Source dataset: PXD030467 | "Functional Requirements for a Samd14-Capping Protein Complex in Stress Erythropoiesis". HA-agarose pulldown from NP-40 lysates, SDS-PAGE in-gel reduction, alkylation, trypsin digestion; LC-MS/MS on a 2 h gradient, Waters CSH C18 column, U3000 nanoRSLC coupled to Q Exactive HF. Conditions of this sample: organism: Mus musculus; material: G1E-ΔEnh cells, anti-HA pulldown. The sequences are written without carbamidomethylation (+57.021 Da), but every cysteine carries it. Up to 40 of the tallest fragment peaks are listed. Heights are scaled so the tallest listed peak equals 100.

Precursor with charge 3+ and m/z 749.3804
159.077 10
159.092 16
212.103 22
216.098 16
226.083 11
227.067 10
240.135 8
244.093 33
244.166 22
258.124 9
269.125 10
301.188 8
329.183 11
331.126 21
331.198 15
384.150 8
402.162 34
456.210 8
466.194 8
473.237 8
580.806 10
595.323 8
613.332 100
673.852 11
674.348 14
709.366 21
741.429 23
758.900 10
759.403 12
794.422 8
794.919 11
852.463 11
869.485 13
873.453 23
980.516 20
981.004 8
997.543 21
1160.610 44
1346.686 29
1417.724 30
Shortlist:
1. ASQN[Deamidated]VGTAVAWYQQKPGQSPK (confidence 0.90)
2. ASQ[Deamidated]NVGTAVAWYQQKPGQSPK (confidence 0.10)
PTMs: deamidation on N4 | Molecular formula: C99H152N28O32 | Calculated mass: 2245.1127 Da | Share of listed intensity explained: 85% | Precursor neutral mass: 2245.119 Da | Residues the ladder does not order: A1-S2, Q3-N4, G6-T7, P16-Q18, P20-K21
Peak labels for the leading candidate: 244.166 [y2]; 331.198 [y3]; 613.332 [y6]; 741.429 [y7]; 869.485 [y8]; 997.543 [y9]; 1160.610 [y10]; 580.806 [y10++]; 1346.686 [y11]; 673.852 [y11++]; 1417.724 [y12]; 709.366 [y12++]; 758.900 [y13++]; 794.422 [y14++]; 873.453 [y16++]; 159.077 [b2]; 402.162 [b4]; 595.323 [y6-H2O]; 852.463 [y8-NH3]; 269.125 [b3-H2O]; 384.150 [b4-H2O]; 216.098 [internal SQ]; 244.093 [internal QN[Deamidated]]; 258.124 [internal AW]; 329.183 [internal VGTA]; 331.126 [internal SQN[Deamidated]]; 159.092 [W immonium]; 674.348 [y11++ 13C]; 759.403 [y13++ 13C]; 794.919 [y14++ 13C]